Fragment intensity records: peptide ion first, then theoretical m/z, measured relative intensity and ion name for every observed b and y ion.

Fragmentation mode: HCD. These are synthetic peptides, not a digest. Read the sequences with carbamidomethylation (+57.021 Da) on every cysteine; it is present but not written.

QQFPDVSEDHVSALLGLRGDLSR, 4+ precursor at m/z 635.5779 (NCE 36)
175.119,19 [y1]
257.124,14 [b2]
262.151,2 [y2]
375.235,33 [y3]
404.193,5 [b3]
437.249,3 [y8++]
493.791,4 [y9++]
498.623,12 [y14+++]
536.965,7 [y15+++]
547.283,6 [y5]
550.333,4 [y10++]
579.980,4 [y16+++]
585.851,11 [y11++]
608.990,20 [y17+++]
629.367,100 [y12++]
642.013,18 [y18+++]
678.902,56 [y13++]
680.355,20 [y19+++]
712.706,41 [y20+++]
747.431,54 [y14++]
761.729,6 [y21+++]
804.944,23 [y15++]
869.466,13 [y16++]
912.982,36 [y17++]
962.516,13 [y18++]
1020.029,13 [y19++]
1068.556,5 [y20++]
1257.727,2 [y12]
1356.796,2 [y13]

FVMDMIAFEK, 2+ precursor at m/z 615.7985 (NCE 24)
147.113,2 [y1]
247.144,45 [b2]
276.155,2 [y2]
378.185,2 [b3]
423.224,5 [y3]
492.730,6 [y8++]
493.212,4 [b4]
494.261,9 [y4]
542.264,1 [y9++]
607.345,7 [y5]
624.252,2 [b5]
738.385,8 [y6]
853.412,24 [y7]
984.453,100 [y8]
1083.521,6 [y9]

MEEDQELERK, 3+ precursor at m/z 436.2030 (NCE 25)
147.113,4 [y1]
152.111,2 [y2++]
261.090,12 [b2]
273.174,5 [y4++]
303.214,7 [y2]
390.133,2 [b3]
401.725,10 [y6++]
432.257,11 [y3]
459.238,11 [y7++]
505.160,2 [b4]
523.759,57 [y8++]
545.341,14 [y4]
588.281,100 [y9++]
633.218,2 [b5]
674.383,8 [y5]
762.261,1 [b6]
802.442,3 [y6]
917.469,4 [y7]

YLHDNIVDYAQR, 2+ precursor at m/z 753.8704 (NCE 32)
175.119,13 [y1]
277.155,2 [b2]
303.178,3 [y2]
374.215,5 [y3]
414.214,26 [b3]
529.241,10 [b4]
537.278,50 [y4]
567.267,1 [b9++]
615.797,100 [y10++]
643.283,9 [b5]
652.305,22 [y5]
672.339,9 [y11++]
751.373,40 [y6]
756.367,7 [b6]
855.436,2 [b7]
864.457,14 [y7]
970.463,4 [b8]
978.500,39 [y8]
1093.527,60 [y9]
1133.526,2 [b9]
1230.586,16 [y10]